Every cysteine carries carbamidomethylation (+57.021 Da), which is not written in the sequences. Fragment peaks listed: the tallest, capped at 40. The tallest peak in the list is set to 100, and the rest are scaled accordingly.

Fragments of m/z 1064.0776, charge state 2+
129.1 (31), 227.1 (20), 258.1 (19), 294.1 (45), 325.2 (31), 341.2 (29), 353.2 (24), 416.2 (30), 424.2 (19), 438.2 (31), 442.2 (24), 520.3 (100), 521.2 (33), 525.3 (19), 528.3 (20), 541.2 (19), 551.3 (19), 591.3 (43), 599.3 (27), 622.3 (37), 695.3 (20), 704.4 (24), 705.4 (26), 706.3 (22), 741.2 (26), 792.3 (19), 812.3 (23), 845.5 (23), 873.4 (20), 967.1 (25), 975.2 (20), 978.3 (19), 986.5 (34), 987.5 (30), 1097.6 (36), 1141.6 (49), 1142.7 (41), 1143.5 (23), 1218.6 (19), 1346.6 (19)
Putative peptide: KAFDENPALPNLLLAPEFK
Est. probability: 90%
Elemental formula: C100H155N23O28
Mass error: -0.3 ppm
Protein: 6-phosphogluconate dehydrogenase, decarboxylating (Tery_1834, Q114I4)
Residues: 378-396
Measured neutral mass: 2126.141 Da
Assigned peaks: 294.1 (y2), 520.3 (y4), 704.4 (y6), 1141.6 (y10), 705.4 (b6), 873.4 (b8), 986.5 (b9), 599.3 (b11(2+)), 129.1 (y1-H2O), 845.5 (a8), 591.3 (y5 or b5), 521.2 (y4 13C), 1142.7 (y10 13C)

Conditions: In terms of species, the sample is from Trichodesmium erythraeum IMS101. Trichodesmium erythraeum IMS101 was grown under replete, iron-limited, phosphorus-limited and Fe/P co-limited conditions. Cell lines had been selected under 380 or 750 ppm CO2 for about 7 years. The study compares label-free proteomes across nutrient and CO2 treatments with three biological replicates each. Conditions of this sample: strain: IMS101. The proteins had been digested by trypsin. Data were collected on Orbitrap Fusion. Fragment m/z values are accurate only to about 0.5.